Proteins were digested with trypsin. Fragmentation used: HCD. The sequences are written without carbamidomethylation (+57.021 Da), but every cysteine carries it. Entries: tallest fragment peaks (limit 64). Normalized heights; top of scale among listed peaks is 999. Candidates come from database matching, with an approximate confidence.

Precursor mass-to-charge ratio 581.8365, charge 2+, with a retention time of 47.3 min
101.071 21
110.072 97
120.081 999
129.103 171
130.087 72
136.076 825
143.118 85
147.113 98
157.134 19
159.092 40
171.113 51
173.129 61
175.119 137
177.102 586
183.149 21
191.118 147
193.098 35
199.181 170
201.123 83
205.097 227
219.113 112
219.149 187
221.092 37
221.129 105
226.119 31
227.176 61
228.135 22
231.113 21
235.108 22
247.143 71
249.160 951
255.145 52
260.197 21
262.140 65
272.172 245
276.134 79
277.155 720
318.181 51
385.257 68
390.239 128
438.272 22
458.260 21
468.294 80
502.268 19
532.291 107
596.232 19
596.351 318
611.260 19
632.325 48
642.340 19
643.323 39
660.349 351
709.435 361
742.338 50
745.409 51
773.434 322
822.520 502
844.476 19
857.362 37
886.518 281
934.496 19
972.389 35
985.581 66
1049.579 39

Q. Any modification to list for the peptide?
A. Yes, namely oxidation on M6.

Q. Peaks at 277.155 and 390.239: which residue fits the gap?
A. The spacing comes out at 113.084. That corresponds to leucine or isoleucine (L/I), residue mass 113.084.

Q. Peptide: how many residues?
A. It contains 9 residues.

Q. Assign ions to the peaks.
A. 175.119 (y1), 272.172 (y2), 385.257 (y3), 532.291 (y4), 660.349 (y5), 773.434 (y6), 886.518 (y7), 1049.579 (y8), 277.155 (b2), 390.239 (b3), 255.145 (y2-NH3), 468.294 (y4-CH4SO), 596.351 (y5-CH4SO), 643.323 (y5-NH3), 709.435 (y6-CH4SO), 822.520 (y7-CH4SO), 985.581 (y8-CH4SO), 249.160 (a2), 199.181 (LI-CO internal), 227.176 (LI internal), 502.268 (LIQM[+15.9949] internal), 101.071 (imm Q), 136.076 (imm Y)

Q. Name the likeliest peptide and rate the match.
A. LYLIQM[+15.9949]IPR (confidence 0.99)

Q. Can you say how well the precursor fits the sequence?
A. The calculated m/z comes out at 581.8363, for an error of +0.4 ppm.